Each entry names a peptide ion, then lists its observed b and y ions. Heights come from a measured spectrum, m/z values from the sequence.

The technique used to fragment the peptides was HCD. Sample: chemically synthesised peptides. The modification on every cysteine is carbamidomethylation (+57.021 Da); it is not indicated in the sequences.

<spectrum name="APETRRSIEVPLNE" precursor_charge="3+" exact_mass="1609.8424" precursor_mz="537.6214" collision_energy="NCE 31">
<m_z>148.060 169.097 262.103 298.140 520.778 555.289 570.312 606.838 618.838 657.362 675.380 721.884 732.402 770.410 1056.568</m_z>
<intensity>3 17 2 3 9 3 21 3 2 45 9 100 6 58 1</intensity>
<annotation>"y1" "b2" "y2" "b3" "b9++" "b5" "b10++" "y10++" "b11++" "y11++" "b12++" "y12++" "b13++" "y13++" "y9"</annotation>
</spectrum>

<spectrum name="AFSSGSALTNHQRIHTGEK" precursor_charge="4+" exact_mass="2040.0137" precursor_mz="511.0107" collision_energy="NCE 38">
<m_z>147.113 219.113 276.155 306.145 333.177 434.225 502.271 531.281 550.289 571.283 610.318 660.842 684.367 717.384 752.903 796.419 804.406 824.929 868.445 911.961 968.527 1105.586 1320.677</m_z>
<intensity>96 59 17 11 37 71 11 11 11 42 30 96 13 100 54 41 10 80 17 9 24 21 12</intensity>
<annotation>"y1" "b2" "y2" "b3" "y3" "y4" "y13+++" "y14+++" "y15+++" "y5" "y10++" "y11++" "y6" "y12++" "y13++" "y14++" "b15++" "y15++" "y16++" "y17++" "y8" "y9" "y11"</annotation>
</spectrum>

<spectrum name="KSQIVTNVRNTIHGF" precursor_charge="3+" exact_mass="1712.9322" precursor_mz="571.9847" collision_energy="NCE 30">
<m_z>166.086 216.134 223.108 278.676 344.193 360.167 457.277 473.251 513.806 529.281 556.345 570.828 574.298 579.804 621.352 629.339 657.393 677.894 685.881 688.341 746.423 749.910 771.436 774.934 793.426 844.442 870.504 943.511 1057.554 1140.648 1158.601 1257.670 1354.780 1370.754</m_z>
<intensity>17 12 28 1 4 82 6 3 3 3 5 4 1 15 49 34 1 100 33 3 23 24 3 3 76 4 3 2 5 3 13 9 2 2</intensity>
<annotation>"y1" "b2" "y2" "b5++" "b3" "y3" "b4" "y4" "b9++" "y9++" "b5" "b10++" "y5" "y10++" "b11++" "y11++" "b6" "b12++" "y12++" "y6" "b13++" "y13++" "b7" "b14++" "y14++" "y7" "b8" "y8" "y9" "b10" "y10" "y11" "b12" "y12"</annotation>
</spectrum>

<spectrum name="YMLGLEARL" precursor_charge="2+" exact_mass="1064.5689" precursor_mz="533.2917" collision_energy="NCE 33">
<m_z>132.102 288.203 295.111 359.240 386.240 408.195 488.283 601.367 658.388 771.472 902.513</m_z>
<intensity>2 2 30 17 1 1 15 11 90 100 15</intensity>
<annotation>"y1" "y2" "b2" "y3" "y7++" "b3" "y4" "y5" "y6" "y7" "y8"</annotation>
</spectrum>

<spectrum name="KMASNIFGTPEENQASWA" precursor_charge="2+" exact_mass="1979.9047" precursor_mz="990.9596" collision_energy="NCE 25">
<m_z>276.134 331.180 363.166 532.255 562.262 645.339 710.332 774.362 792.407 805.348 809.880 849.429 853.396 946.436 950.476 1031.443 1176.572 1189.512 1305.614 1336.580</m_z>
<intensity>33 4 18 5 8 37 6 24 38 9 24 16 20 17 100 58 10 10 5 6</intensity>
<annotation>"y2" "b3" "y3" "b5" "y5" "b6" "b13++" "b14++" "b7" "y7" "b15++" "b8" "b16++" "b17++" "b9" "y9" "b11" "y11" "b12" "y12"</annotation>
</spectrum>

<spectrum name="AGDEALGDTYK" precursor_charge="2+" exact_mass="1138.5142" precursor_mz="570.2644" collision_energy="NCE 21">
<m_z>129.066 147.113 244.093 310.176 373.135 411.224 444.173 448.722 506.235 526.251 534.746 557.257 583.272 614.278 696.356 729.305 767.393 830.353 896.436 993.416 1011.463 1068.484</m_z>
<intensity>7 5 23 4 27 7 32 1 12 9 5 35 100 3 67 3 51 2 14 3 9 6</intensity>
<annotation>"b2" "y1" "b3" "y2" "b4" "y3" "b5" "y8++" "y9++" "y4" "y10++" "b6" "y5" "b7" "y6" "b8" "y7" "b9" "y8" "b10" "y9" "y10"</annotation>
</spectrum>

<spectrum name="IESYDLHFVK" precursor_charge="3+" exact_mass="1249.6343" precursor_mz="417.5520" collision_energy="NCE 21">
<m_z>147.113 243.134 246.181 265.658 322.200 330.166 379.713 393.250 461.245 504.761 530.309 569.282 608.256 643.393 758.420 921.483</m_z>
<intensity>7 24 3 2 13 1 3 7 9 100 8 40 2 5 13 3</intensity>
<annotation>"y1" "b2" "y2" "y4++" "y5++" "b3" "y6++" "y3" "y7++" "y8++" "y4" "y9++" "b5" "y5" "y6" "y7"</annotation>
</spectrum>

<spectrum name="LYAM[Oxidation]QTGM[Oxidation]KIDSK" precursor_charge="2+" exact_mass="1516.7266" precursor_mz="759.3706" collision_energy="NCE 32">
<m_z>147.113 234.145 277.155 348.192 349.172 462.256 495.227 585.778 621.297 702.828 794.408 895.455 1023.514 1284.596</m_z>
<intensity>10 100 42 32 31 10 7 9 66 11 37 23 23 10</intensity>
<annotation>"y1" "y2" "b2" "b3" "y3" "y4" "b4" "y10++" "y11++" "y12++" "y7" "y8" "y9" "b11"</annotation>
</spectrum>

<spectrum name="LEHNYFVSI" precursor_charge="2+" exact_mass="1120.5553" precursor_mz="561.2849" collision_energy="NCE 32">
<m_z>110.071 132.102 219.134 243.134 318.202 329.153 380.193 402.687 494.236 495.738 657.299 804.367 903.436 990.468</m_z>
<intensity>8 44 100 1 2 2 17 2 19 2 39 52 19 4</intensity>
<annotation>"imm. H" "y1" "y2" "b2" "y3" "b5++" "b3" "b6++" "b4" "b8++" "b5" "b6" "b7" "b8"</annotation>
</spectrum>

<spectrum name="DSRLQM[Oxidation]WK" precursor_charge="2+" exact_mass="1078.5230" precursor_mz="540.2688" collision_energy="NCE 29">
<m_z>147.113 333.192 359.167 480.228 482.755 600.310 747.345 933.425</m_z>
<intensity>26 16 5 5 100 21 32 16</intensity>
<annotation>"y1" "y2" "b3" "y3" "y7++" "b5" "b6" "b7"</annotation>
</spectrum>

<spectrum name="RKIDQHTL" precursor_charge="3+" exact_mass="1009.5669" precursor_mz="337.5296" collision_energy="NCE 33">
<m_z>132.102 143.105 199.647 233.150 257.161 285.203 370.208 389.720 398.287 440.243 513.314 613.294 641.373</m_z>
<intensity>55 8 10 30 12 88 15 88 22 10 100 5 45</intensity>
<annotation>"y1" "b2++" "b3++" "y2" "b4++" "b2" "y3" "b6++" "b3" "b7++" "b4" "y5" "b5"</annotation>
</spectrum>